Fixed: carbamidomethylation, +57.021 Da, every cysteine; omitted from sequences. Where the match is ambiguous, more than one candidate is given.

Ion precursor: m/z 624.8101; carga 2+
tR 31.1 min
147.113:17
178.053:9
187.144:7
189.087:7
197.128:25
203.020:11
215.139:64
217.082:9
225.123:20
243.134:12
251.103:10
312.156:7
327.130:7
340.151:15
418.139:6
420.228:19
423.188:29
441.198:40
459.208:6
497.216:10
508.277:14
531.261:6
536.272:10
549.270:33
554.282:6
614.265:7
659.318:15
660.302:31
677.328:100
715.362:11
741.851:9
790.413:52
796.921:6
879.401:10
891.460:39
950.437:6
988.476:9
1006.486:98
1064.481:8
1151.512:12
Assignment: ELDTIQECIK
Est. probability: 0.99
PTMs: only the fixed ones; Calculated monoisotopic mass: 1247.6068 Da; Neutral mass: 1247.606 Da
Peaks accounted for:
147.11 → y(1)
189.09 → int. DT-CO
215.14 → a(2)
217.08 → int. DT
225.12 → b(2)-H2O
243.13 → b(2)
340.15 → b(3)-H2O
418.14 → int. QEC
420.23 → y(3)
441.20 → b(4)-H2O
459.21 → b(4)
531.26 → y(4)-H2O
549.27 → y(4)
554.28 → b(5)-H2O
659.32 → y(5)-H2O
660.30 → y(5)-NH3
677.33 → y(5)
790.41 → y(6)
891.46 → y(7)
988.48 → y(8)-H2O
1006.49 → y(8)

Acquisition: Species in the dataset: Homo sapiens and Mus musculus. Recorded for this sample: genotype: JMJD5 catalytically dead mutant. Proteins were subjected to digestion with trypsin. Measured on Orbitrap Fusion Lumos (HCD).